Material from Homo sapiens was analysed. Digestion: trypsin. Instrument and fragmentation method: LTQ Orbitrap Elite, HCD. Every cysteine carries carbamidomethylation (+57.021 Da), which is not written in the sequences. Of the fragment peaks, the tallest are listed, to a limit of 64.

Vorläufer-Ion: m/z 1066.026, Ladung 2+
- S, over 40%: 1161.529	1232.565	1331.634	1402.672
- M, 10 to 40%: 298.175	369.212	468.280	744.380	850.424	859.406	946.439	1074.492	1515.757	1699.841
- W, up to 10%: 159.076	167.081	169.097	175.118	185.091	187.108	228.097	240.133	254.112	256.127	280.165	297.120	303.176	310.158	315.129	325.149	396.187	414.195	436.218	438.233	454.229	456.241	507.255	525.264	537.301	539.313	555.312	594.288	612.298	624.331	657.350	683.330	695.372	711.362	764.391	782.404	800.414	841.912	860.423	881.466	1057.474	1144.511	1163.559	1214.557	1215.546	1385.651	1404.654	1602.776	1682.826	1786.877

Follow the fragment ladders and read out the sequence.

The precursor is at m/z 1066.026, its charge is 2+, and its neutral mass is 2130.037 Da.

In the y series, reading runs from the C-terminus and begins at water plus a proton (19.018):
y1 175.118: +156.100 = R
y2 303.176: +128.058 = Q
y3 657.350: +354.174 = K(+226.08)
y4 744.380: +87.030 = S
y5 859.406: +115.026 = D
y6 946.439: +87.033 = S
y7 1074.492: +128.053 = Q
y8 1161.529: +87.037 = S
y9 1232.565: +71.036 = A
y10 1331.634: +99.069 = V
y11 1402.672: +71.038 = A
y12 1515.757: +113.085 = L/I
y13 1602.776: +87.019 = S
y14 1699.841: +97.065 = P
y15 1786.877: +87.036 = S
Between the last y ion and the whole peptide (MH+): 344.17 = residues left unassigned

b ladder, read from the N-terminal end, beginning with a proton (1.007):
b2 187.108: +186.101 = maybe S + V; order not shown
b? 800.414: +613.306 = residues left unassigned

Given the precursor mass, the b ion at 187.108 and the y ion at 1786.877 break bonds that are 158.07 apart: maybe A + S, or G + T; order not shown

What the steps support is [186.101 Da][158.07 Da]SPSLAVASQSDSK[Biotin]QR; they leave the rest open. L is written for L/I.

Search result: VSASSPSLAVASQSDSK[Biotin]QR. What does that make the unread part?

186.101 Da is VS, whose residues add up to 186.100.
158.07 Da is AS, whose residues add up to 158.069.
The peptide's calculated mass is 2130.038 Da.

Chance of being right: 90%
Assignments: 159.08 -> internal SA | 167.08 -> internal SP-H2O | 169.10 -> b2-H2O | 175.12 -> y1 | 185.09 -> internal SP | 187.11 -> b2 | 240.13 -> b3-H2O | 280.17 -> internal PSL-H2O | 298.18 -> internal PSL | 303.18 -> y2 | 369.21 -> internal PSLA | 414.20 -> b5-H2O | 468.28 -> internal PSLAV | 657.35 -> y3 | 711.36 -> b8-H2O | 744.38 -> y4 | 782.40 -> b9-H2O | 800.41 -> b9 | 841.91 -> y14-NH3^2 | 850.42 -> y14^2 | 859.41 -> y5 | 881.47 -> b10-H2O | 946.44 -> y6 | 1057.47 -> y7-NH3 | 1074.49 -> y7 | 1144.51 -> y8-NH3 | 1161.53 -> y8 | 1214.56 -> y9-H2O | 1215.55 -> y9-NH3 | 1232.57 -> y9 | 1331.63 -> y10 | 1385.65 -> y11-NH3 | 1402.67 -> y11 | 1515.76 -> y12 | 1602.78 -> y13 | 1682.83 -> y14-NH3 | 1699.84 -> y14 | 1786.88 -> y15